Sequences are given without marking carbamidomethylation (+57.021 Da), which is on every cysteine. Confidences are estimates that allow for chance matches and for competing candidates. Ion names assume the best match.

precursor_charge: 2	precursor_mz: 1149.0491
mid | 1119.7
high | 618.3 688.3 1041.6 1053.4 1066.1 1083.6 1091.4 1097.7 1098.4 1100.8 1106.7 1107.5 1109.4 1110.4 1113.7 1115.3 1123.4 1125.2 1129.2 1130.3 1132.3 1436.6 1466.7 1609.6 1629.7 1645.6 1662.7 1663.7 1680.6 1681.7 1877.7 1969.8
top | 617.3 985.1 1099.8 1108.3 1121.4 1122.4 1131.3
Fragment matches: 985.1 y16 2+; 617.3 y5; 1121.4 y9; 1122.4 y9 iso1; 688.3 y6; 1680.6 b14; 1041.6 y17 2+; 1663.7 b14-NH3; 1609.6 b13; 1681.7 b14 iso1; 618.3 y5 iso1; 1629.7 y13; 1466.7 y12; 1662.7 b14-H2O
Peptide: NTLPLEYSEECSWAPVFVR - fairly high, 90%
Molecular formula: C104H153N25O32S
Precursor error: +0.1 ppm
Share of listed intensity explained: 46%
Backbone bonds with an ion: 7 of 18
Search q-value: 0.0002
Observed mass: 2296.084 Da
Residues whose order the peaks leave open: N1-T2, P4-E6, S8-E10, C11-W13, P15-R19

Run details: Proteins were subjected to digestion with trypsin. The data were collected using CID fragmentation. Fragment tolerance: 0.5 m/z.